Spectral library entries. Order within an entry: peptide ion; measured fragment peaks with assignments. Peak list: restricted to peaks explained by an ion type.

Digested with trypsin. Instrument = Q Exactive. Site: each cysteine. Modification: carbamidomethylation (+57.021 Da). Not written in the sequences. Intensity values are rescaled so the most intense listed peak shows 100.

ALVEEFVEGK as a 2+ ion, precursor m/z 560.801
157.134 | 100% a2,
185.129 | 65% b2,
315.167 | 40% y3-H2O,
204.135 | 37% y2,
120.082 | 37% immonium F,
229.119 | 35% int(VE),
837.399 | 32% y7,
333.177 | 32% y3,
201.124 | 21% int(VE-CO),
129.103 | 20% y1-H2O,
358.163 | 18% int(VEE),
259.092 | 18% int(EE),
579.316 | 18% y5,
708.359 | 18% y6,
406.160 | 16% int(EEF),
936.468 | 16% y8,
432.247 | 15% y4,
505.230 | 15% int(VEEF),
819.391 | 11% y7-H2O,
147.113 | 11% y1,
388.149 | 10% int(EEF-H2O),
102.056 | 9% immonium E,
277.120 | 9% int(EF),
219.150 | 9% int(FV-CO),
130.087 | 7% y1-NH3,
249.125 | 7% int(EF-CO),
376.188 | 6% int(EFV),
247.145 | 6% int(FV)
Posterior probability: 0.99